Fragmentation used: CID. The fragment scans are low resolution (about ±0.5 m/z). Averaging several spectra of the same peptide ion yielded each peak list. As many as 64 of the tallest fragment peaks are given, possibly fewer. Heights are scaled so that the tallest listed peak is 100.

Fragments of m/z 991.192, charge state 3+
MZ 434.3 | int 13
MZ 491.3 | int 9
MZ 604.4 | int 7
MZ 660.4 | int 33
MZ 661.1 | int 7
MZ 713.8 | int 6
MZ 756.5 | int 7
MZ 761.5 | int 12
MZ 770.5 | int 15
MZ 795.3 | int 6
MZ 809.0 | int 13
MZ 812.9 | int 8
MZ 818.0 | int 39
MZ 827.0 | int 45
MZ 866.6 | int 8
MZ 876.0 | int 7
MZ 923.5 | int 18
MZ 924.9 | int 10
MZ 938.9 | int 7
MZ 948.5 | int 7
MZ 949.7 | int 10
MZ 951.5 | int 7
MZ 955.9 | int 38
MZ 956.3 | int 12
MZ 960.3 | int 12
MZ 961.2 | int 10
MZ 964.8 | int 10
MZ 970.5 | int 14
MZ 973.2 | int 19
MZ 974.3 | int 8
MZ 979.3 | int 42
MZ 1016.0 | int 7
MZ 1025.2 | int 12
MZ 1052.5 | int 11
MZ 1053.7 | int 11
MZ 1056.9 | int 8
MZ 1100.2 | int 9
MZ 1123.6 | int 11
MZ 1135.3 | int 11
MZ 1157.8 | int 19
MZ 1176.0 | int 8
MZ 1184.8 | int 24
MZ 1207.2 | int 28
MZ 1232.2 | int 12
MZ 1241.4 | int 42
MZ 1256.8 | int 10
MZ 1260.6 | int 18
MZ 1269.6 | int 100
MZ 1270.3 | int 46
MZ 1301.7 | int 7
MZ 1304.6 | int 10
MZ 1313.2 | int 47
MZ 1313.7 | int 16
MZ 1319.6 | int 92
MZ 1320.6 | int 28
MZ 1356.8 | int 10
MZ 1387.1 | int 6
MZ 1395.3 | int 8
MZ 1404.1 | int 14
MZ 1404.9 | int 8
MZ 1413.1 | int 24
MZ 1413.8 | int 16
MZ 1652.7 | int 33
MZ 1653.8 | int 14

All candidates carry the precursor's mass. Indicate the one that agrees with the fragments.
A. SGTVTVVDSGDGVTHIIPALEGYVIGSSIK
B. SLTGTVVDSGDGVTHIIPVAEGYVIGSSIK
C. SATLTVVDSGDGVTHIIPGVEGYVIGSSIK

Result: B, SLTGTVVDSGDGVTHIIPVAEGYVIGSSIK. Matched b and y ions stand at 17 for A, 30 for B and 16 for C.

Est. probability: 99%
Labelled peaks: 1269.6 (b26^2), 1319.6 (y13), 1313.2 (b27^2), 827.0 (b17^2), 1241.4 (b25^2), 818.0 (b17-H2O^2), 1652.7 (b17), 660.4 (y13^2), 1320.6 (y13+i), 1207.2 (y24^2), 1184.8 (b24^2), 1413.1 (b29^2), 1157.8 (y23^2), 1260.6 (b26-H2O^2), 923.5 (y9), 770.5 (b16^2), 970.5 (y19^2), 1404.1 (b29-H2O^2), 1653.8 (b17+i), 434.3 (y4), 960.3 (b20^2), 1025.2 (b21^2), 761.5 (b16-H2O^2), 1232.2 (b25-H2O^2), 1135.3 (b23^2), 1053.7 (b22^2), 1123.6 (y11), 1052.5 (y10), 1256.8 (y25^2), 924.9 (b19^2), 1356.8 (b28^2), 491.3 (y5), 1100.2 (y22^2), 1056.9 (y21^2), 1016.0 (b21-H2O^2), 951.5 (b20-H2O^2), 1301.7 (y13-H2O), 604.4 (y6), 713.8 (b15^2)